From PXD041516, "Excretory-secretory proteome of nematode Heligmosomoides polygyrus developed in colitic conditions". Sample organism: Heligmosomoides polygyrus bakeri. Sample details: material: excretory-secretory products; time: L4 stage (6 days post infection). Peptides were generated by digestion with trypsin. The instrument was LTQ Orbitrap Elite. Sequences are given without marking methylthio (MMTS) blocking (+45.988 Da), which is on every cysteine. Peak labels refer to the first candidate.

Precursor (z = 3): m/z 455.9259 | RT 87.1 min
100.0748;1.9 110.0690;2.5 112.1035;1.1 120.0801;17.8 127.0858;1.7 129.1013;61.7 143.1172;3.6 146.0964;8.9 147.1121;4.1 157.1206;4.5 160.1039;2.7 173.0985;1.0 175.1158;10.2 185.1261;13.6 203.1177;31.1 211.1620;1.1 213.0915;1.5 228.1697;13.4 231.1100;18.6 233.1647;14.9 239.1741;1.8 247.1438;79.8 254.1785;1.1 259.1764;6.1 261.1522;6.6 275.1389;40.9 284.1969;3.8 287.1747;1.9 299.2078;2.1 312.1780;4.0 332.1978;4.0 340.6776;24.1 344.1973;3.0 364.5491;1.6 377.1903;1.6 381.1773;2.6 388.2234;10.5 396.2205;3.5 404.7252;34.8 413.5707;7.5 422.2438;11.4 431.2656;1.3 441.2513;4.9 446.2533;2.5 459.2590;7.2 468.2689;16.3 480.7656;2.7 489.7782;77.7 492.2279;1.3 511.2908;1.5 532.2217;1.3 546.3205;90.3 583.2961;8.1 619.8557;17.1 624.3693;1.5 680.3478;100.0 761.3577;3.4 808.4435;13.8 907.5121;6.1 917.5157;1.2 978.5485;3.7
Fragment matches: 312.1780 is y2 | 468.2689 is y4 | 583.2961 is y5 | 680.3478 is y6 | 340.6776 is y6^2 | 808.4435 is y7 | 404.7252 is y7^2 | 907.5121 is y8 | 978.5485 is y9 | 489.7782 is y9^2 | 546.3205 is y10^2 | 364.5491 is y10^3 | 619.8557 is y11^2 | 413.5707 is y11^3 | 275.1389 is b2 | 388.2234 is b3 | 459.2590 is b4 | 441.2513 is b4-H2O | 100.0748 is a1 | 247.1438 is a2 | 431.2656 is a4 | 228.1697 is VK internal | 284.1969 is IAV internal | 299.2078 is AVK internal | 332.1978 is FIA internal | 110.0690 is H immonium | 120.0801 is F immonium
Rank 1: (+26)-TFIAVKPDGVHR (confidence 60%)
Measured neutral mass: 1364.756 Da